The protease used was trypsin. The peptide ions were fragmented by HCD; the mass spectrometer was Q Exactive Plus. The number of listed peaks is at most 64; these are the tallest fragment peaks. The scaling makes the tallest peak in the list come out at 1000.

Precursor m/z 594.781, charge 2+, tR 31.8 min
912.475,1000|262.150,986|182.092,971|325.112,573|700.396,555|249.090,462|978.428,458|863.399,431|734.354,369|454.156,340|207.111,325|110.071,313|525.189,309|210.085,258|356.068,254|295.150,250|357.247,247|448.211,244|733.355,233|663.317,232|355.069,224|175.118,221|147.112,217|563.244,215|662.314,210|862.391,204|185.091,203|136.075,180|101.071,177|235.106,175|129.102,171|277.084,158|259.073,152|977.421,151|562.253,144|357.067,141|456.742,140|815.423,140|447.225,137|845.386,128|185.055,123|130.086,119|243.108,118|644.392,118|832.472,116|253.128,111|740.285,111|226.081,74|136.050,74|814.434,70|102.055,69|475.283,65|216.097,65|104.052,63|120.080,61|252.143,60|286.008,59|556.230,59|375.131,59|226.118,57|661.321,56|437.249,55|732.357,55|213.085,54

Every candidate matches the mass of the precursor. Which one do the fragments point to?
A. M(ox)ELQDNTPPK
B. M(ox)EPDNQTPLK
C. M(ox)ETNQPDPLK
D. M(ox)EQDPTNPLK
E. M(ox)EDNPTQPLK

Answer: B

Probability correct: 0.99
Annotated peaks: 101.071 imm Q | 102.055 imm E | 104.052 imm M | 129.102 y1-H2O | 130.086 y1-NH3 | 147.112 y1 | 213.085 b2-CH4SO | 249.090 a2 | 259.073 b2-H2O | 277.084 b2 | 357.247 y3 | 456.742 y8(2+) | 700.396 y6 | 815.423 y7 | 912.475 y8